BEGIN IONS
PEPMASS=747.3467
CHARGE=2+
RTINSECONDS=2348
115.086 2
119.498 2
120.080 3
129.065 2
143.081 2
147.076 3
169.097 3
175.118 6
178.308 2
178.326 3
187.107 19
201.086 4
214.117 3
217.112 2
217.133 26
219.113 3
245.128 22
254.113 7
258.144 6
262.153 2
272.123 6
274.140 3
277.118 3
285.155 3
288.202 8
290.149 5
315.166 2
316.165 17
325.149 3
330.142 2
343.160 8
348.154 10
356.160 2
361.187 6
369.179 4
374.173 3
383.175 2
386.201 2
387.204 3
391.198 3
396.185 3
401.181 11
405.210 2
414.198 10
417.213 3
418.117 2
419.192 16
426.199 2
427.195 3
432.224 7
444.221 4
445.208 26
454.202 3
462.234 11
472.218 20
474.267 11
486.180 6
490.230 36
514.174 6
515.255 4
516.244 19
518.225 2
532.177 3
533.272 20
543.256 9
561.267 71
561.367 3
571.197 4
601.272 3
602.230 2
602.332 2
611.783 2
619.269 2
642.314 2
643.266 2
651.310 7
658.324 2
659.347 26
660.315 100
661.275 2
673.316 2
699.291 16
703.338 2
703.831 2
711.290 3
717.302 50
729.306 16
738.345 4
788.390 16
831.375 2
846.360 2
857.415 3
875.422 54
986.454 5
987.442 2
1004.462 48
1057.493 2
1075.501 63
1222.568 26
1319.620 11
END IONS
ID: SSPFAESEGQGEIR, 0.99
Modified residues: none; Molecular formula: C62H96N18O25; Mass error: -0.4 ppm; Intensity explained: 62%; Neutral mass: 1492.679 Da; Specificity: one end was not made by the enzyme; Order taken from the database: G9-Q10, G11-E12
Labelled peaks: y(1) +R (175.118); y(2) +I (288.202); y(4) +GE (474.267); y(6) +GQ (659.347); y(7) +E (788.390); y(8) +S (875.422); y(9) +E (1004.462); y(10) +A (1075.501); y(11) +F (1222.568); y(11)^2+ (611.783); y(12) +P (1319.620); y(12)^2+ (660.315); y(13)^2+ +S (703.831); b(3) +SSP (272.123); b(4) +F (419.192); b(5) +A (490.230); b(6) +E (619.269); y(6)-NH3 (642.314); y(8)-H2O (857.415); y(9)-H2O (986.454); y(9)-NH3 (987.442); y(10)-H2O (1057.493); y(12)-H2O^2+ (651.310); b(3)-H2O (254.113); b(4)-H2O (401.181); b(5)-H2O (472.218); a(2) (147.076); a(4) (391.198); a(5) (462.234); prec-H2O^2+ (738.345); int(AE) (201.086); int(PF-CO) (217.133); int(FA) (219.113); int(PF) (245.128); int(PFA) (316.165); int(FAE-H2O) (330.142); int(FAE) (348.154); int(PFAE) (445.208); imm(F) (120.080)

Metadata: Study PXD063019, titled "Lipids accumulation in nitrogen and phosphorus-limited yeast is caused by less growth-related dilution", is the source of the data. Species in the dataset: Yarrowia lipolytica and Rhodotorula toruloides. Sample details: strain: IFO0880; material: cells; method: label-free data-dependent acquisition, Orbitrap Fusion Lumos. The peptides result from digestion with trypsin. MS2 fragmentation method: HCD.